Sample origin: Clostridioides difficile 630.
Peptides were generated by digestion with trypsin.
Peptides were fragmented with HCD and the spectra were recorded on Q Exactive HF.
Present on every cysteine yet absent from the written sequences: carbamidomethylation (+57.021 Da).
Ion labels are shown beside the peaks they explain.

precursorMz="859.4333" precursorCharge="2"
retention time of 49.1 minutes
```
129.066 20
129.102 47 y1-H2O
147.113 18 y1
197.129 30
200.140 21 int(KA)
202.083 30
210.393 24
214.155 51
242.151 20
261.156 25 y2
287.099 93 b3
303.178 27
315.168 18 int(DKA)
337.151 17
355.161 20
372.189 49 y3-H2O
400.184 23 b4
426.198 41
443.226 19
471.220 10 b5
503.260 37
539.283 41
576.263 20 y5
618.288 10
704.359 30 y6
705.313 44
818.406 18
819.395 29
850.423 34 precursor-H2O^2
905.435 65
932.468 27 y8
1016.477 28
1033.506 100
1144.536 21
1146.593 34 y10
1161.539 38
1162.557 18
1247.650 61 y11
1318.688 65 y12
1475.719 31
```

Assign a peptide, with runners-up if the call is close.
1) GDNIATLTLDKADENK (0.99)
Looks chimeric with: QISNLQQSISDAEQR/2 at m/z 858.93, with 242.15 = b2, 303.18 = y2, 443.23 = b4, 503.26 = y4, 618.29 = y5, 705.31 = y6, 818.41 = y7, 905.44 = y8, 1475.72 = y13